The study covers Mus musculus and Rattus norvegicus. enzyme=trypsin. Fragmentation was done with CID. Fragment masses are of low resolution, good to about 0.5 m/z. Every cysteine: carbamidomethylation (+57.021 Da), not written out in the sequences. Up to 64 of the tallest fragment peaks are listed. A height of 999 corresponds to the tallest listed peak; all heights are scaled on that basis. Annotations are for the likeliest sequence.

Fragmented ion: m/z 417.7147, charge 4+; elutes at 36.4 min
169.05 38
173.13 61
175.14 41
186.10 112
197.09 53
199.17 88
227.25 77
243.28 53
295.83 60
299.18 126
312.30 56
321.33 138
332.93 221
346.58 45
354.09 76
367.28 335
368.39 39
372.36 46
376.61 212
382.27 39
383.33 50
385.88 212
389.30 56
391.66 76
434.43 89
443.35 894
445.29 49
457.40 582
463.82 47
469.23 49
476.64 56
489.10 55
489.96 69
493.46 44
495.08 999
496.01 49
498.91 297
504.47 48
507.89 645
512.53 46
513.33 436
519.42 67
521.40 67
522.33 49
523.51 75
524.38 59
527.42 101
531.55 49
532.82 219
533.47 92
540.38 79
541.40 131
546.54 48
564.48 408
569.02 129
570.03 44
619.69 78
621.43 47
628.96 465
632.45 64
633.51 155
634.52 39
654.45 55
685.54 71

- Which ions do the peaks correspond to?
  175.14 y1 | 186.10 b2 | 299.18 b3 | 321.33 y6 2+ | 376.61 y10 3+ or y7-H2O 2+ | 385.88 y7 2+ | 434.43 y8-H2O 2+ | 443.35 y8 2+ | 457.40 y12 3+ | 495.08 y13 3+ | 498.91 y9-H2O 2+ or b14 3+ | 507.89 y9 2+ | 541.40 b5 | 564.48 y10 2+ | 628.96 y11 2+ | 654.45 b6

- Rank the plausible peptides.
  ANLIELEDEGHSGKR
ID confidence: firm

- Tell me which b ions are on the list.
  b2, b3, b5 and b6.